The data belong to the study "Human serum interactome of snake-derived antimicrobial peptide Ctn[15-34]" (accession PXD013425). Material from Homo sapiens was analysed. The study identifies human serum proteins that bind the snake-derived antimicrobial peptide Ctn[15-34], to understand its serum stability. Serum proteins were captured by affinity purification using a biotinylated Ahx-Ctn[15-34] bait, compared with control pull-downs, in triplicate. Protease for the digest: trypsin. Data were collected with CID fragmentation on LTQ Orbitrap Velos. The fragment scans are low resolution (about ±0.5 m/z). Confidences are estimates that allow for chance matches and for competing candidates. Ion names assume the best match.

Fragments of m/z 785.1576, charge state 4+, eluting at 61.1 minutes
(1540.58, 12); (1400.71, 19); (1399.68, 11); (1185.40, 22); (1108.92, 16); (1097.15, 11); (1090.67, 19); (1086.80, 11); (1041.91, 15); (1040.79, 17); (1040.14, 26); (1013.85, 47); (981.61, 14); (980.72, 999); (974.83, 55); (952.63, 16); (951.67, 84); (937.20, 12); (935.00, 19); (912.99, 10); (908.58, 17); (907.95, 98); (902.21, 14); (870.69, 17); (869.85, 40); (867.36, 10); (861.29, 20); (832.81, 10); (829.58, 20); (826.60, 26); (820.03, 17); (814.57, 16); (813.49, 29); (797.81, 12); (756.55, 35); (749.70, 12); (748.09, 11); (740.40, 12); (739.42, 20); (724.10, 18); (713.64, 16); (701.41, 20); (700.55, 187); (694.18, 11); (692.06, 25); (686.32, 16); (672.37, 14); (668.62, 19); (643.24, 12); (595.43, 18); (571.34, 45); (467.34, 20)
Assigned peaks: y25^3 = 980.72, y12^2 = 700.55, y23^3 = 907.95, y24^3 = 951.67, y26^3 = 1013.85, y5 = 571.34, y18^2 = 1040.14, y21^3 = 826.60, y19^3 = 739.42
Likeliest peptide: VVSMDENFHPLNELIPLVYIQDPKGNR (firm)
Modified residues: none
Theoretical neutral mass: 3136.6016 Da
Share of listed intensity explained: 67%
From protein: Alpha-2-macroglobulin (A2M, P01023)
Residues: 148-174
Neutral mass: 3136.601 Da
Residues the ladder does not order: D5-E6, N7-F8, P10-I15, P16-D22, P23-R27